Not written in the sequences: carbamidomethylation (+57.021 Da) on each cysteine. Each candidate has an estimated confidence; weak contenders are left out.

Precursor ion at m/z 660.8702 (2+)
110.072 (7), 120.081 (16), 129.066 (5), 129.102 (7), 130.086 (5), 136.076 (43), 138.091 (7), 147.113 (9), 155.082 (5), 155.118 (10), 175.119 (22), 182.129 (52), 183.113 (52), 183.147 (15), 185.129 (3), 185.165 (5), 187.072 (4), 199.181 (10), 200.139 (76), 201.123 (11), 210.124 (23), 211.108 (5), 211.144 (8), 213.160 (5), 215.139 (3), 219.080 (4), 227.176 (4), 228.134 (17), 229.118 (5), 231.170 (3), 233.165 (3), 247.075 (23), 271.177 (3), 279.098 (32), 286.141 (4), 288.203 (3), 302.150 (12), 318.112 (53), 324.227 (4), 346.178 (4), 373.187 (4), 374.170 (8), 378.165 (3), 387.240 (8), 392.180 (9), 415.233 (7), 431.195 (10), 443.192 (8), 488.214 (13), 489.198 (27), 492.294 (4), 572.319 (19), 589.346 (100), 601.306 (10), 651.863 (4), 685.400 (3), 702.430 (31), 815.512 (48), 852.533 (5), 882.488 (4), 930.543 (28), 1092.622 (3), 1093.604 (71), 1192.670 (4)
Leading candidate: QVYDLLPGFIR, probability 0.99
Mods: none
Elemental formula: C63H97N15O16
Theoretical neutral mass: 1319.7238 Da
Precursor error: +1.6 ppm
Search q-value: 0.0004
Measured neutral mass: 1319.726 Da
Order taken from the database: G8-F9
Annotation: 175.119 is y1, 288.203 is y2, 492.294 is y4, 589.346 is y5, 702.430 is y6, 815.512 is y7, 930.543 is y8, 1093.604 is y9, 1192.670 is y10, 228.134 is b2, 271.177 is y2-NH3, 572.319 is y5-NH3, 685.400 is y6-NH3, 210.124 is b2-H2O, 211.108 is b2-NH3, 373.187 is b3-H2O, 374.170 is b3-NH3, 488.214 is b4-H2O, 489.198 is b4-NH3, 200.139 is a2, 651.863 is prec-H2O²⁺, 155.082 is int(PG), 183.147 is int(LP-CO), 199.181 is int(LL-CO), 201.123 is int(DL-CO), 211.144 is int(LP), 227.176 is int(LL), 229.118 is int(DL), 279.098 is int(YD), 302.150 is int(PGF), 324.227 is int(LLP), 378.165 is int(VYD), 392.180 is int(YDL), 415.233 is int(LPGF), 120.081 is imm(F), 136.076 is imm(Y)

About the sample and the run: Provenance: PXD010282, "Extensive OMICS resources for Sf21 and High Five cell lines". The study covers Spodoptera frugiperda and Trichoplusia ni. Conditions of this sample: strain: Sf21; material: cells; extract: tryptic peptides, high pH reversed-phase prefractionated; method: MaxQuant Andromeda peak list, HCD FTMS. For digestion, trypsin was used. Note that fragments of known charge are reported as if singly charged.